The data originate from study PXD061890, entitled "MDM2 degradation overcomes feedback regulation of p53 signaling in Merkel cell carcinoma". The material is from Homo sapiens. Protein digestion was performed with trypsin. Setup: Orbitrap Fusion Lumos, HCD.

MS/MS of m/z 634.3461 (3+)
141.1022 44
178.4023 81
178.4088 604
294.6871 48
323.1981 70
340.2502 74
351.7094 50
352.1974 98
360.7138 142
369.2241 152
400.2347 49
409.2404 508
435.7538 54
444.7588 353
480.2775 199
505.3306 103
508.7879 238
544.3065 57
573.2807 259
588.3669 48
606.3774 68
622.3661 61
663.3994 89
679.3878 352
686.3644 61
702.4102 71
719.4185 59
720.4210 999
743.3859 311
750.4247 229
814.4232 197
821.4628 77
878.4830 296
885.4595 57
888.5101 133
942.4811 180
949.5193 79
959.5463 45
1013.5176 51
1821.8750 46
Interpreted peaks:
b5: 720.42
y7-CH4SO: 679.39
y7: 743.39
y10-CH4SO: 878.48
y5: 573.28
y8-CH4SO: 750.42
y8: 814.42
y10: 942.48
y3: 369.22
b7: 888.51
b2: 505.33
y3-NH3: 352.20
b4: 663.40
y11-CH4SO: 949.52
y9-CH4SO: 821.46
b5-H2O: 702.41
b3: 606.38
y6-CH4SO: 622.37
y6: 686.36
y9: 885.46
y11: 1013.52
b3-H2O: 588.37
b8: 959.55
Peptide call: (+304.21)-SLTGGPAAGAAGIGM(+15.99)PPR - confident
Calculated mass: 1900.0161 Da | Error: +0.2 ppm | Intensity explained: 60% | Bonds covered: 12 of 17 | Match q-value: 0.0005 | From protein: Mediator of RNA polymerase II transcription subunit 15 (MED15, Q96RN5) | Location: 87-104 | Peptide ends: one end was not made by the enzyme | Residues the ladder does not order: S1-L2, P6-A7, G14-M15, P16-R18